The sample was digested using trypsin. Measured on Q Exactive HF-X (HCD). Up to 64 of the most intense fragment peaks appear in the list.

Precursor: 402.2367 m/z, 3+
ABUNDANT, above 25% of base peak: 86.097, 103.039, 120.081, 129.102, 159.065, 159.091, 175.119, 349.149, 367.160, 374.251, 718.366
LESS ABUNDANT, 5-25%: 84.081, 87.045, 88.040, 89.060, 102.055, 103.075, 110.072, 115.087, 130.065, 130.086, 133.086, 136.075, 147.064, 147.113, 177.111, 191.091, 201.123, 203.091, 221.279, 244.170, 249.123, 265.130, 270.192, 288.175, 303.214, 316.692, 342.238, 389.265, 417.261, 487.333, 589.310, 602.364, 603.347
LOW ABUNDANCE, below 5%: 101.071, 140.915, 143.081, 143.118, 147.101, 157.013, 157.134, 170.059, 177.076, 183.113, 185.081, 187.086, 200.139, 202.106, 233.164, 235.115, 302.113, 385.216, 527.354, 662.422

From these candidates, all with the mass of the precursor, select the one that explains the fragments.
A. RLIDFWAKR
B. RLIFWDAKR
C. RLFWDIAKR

It's C: RLFWDIAKR. Tally of matched b and y ions: 4 for A, 4 for B and 9 for C.

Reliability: 99%
Interpreted peaks: [(175.119, "y_1"), (303.214, "y_2"), (374.251, "y_3"), (487.333, "y_4"), (244.170, "y_4 2+"), (602.364, "y_5"), (270.192, "b_2"), (417.261, "b_3"), (718.366, "b_5"), (389.265, "a_3"), (200.139, "internal-AK"), (302.113, "internal-WD"), (84.081, "immonium K-NH3"), (86.097, "immonium L/I"), (88.040, "immonium D"), (120.081, "immonium F"), (159.091, "immonium W")]